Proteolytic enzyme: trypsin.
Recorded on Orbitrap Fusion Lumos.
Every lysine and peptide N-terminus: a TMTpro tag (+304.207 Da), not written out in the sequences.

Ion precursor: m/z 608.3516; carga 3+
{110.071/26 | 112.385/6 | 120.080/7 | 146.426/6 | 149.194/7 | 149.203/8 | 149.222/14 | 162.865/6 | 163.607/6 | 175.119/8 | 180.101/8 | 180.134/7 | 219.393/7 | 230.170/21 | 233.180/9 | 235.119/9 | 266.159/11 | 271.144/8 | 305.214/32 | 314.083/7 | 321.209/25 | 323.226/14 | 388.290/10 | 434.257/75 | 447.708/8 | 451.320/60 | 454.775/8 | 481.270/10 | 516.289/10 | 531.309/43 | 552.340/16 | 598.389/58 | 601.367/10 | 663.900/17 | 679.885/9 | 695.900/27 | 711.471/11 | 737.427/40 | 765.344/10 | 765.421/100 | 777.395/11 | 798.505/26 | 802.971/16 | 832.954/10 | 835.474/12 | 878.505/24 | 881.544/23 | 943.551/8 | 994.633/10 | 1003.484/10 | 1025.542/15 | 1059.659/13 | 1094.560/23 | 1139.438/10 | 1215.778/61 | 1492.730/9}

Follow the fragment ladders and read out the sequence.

Given a precursor m/z of 608.3516 and a charge of 3+, the neutral mass equals 1822.033 Da.

The y series goes from the C-terminus, and its starting value is water plus a proton (19.018):
y1 451.320: +432.302 = K(+304.21)
y2 598.389: +147.069 = F
y3 711.471: +113.082 = L/I
y4 798.505: +87.034 = S
Final y -> MH+: 1024.54 = unidentified residues

The b series goes from the N-terminus, and its starting value is a proton (1.007):
b1 434.257: +433.250 = E with the terminal +304.21
b2 531.309: +97.052 = P
b4 765.421: +234.112 = a gap that could be A + Y, or F + S, or H + P
b5 878.505: +113.084 = L/I
b6 1025.542: +147.037 = M(+15.99)

Result: EP(234.112 Da)LM[Oxidation]SLFK, incomplete where a mass is shown. I and L are not distinguished.

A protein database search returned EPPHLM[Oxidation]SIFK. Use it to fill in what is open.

- PH: calculated 234.112, observed 234.112
The peptide's calculated mass is 1822.031 Da.

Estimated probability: 0.99
Identified fragments:
765.421  b(4)
434.257  b(1)
451.320  y(1)
598.389  y(2)
531.309  b(2)
737.427  a(4)
305.214  intact tag
110.071  H immonium
798.505  y(4)
878.505  b(5)
1094.560  b(7)-H2O
881.544  y(5)-CH4SO
1025.542  b(6)
711.471  y(3)
235.119  int PH
120.080  F immonium